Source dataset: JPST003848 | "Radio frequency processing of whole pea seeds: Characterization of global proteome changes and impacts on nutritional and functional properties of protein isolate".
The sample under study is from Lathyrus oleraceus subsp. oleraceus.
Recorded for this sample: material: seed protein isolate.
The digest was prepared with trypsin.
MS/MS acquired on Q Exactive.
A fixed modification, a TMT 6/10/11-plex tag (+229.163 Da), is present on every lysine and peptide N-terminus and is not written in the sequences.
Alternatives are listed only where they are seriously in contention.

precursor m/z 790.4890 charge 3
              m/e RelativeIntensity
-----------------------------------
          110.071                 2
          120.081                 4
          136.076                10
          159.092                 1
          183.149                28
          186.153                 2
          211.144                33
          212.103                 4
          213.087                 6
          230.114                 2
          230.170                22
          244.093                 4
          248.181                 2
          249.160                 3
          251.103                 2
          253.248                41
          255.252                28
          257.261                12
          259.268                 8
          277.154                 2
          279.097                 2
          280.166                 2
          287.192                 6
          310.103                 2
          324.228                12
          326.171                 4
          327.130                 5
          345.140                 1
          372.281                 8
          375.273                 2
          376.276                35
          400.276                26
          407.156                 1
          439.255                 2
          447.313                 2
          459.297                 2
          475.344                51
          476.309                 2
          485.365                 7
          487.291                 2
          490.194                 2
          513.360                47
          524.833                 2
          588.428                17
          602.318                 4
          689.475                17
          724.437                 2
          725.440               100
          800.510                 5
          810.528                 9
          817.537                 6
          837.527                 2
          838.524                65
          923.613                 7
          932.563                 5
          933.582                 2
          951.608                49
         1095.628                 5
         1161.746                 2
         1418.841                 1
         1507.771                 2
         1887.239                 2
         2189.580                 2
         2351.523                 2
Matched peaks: y1 (376.276); y2 (475.344); y3 (588.428); y4 (689.475); y5 (817.537); y6 (932.563); y7 (1095.628); y10 (1418.841); b1 (287.192); b2 (400.276); b3 (513.360); b5 (725.440); b6 (838.524); b7 (951.608); b9 (1161.746); y5-NH3 (800.510); a2 (372.281); a3 (485.365); a6 (810.528); a7 (923.613); internal LP-CO (183.149); internal LP (211.144); internal QT-H2O (212.103); internal PD (213.087); internal QT (230.114); internal DQ (244.093); internal LY-CO (249.160); internal YD-CO (251.103); internal LY (277.154); internal YD (279.097); internal LLP (324.228); internal LPD (326.171); internal DQT-H2O (327.130); internal DQT (345.140); internal YDQ (407.156); internal LLPD (439.255); internal PLLY (487.291); internal PLLYD (602.318); Y immonium (136.076); tag ion (230.170)
First choice: GLLPDLLPLLYDQTIVK
Match confidence: 0.99
Also possible: none
Modifications: only the fixed ones
Molecular formula: C107[13C]8H191N21[15N]2O29
Calculated monoisotopic mass: 2368.4387 Da
Intensity explained: 83%
Cleavages seen: 14 of 16
Precursor neutral mass: 2368.445 Da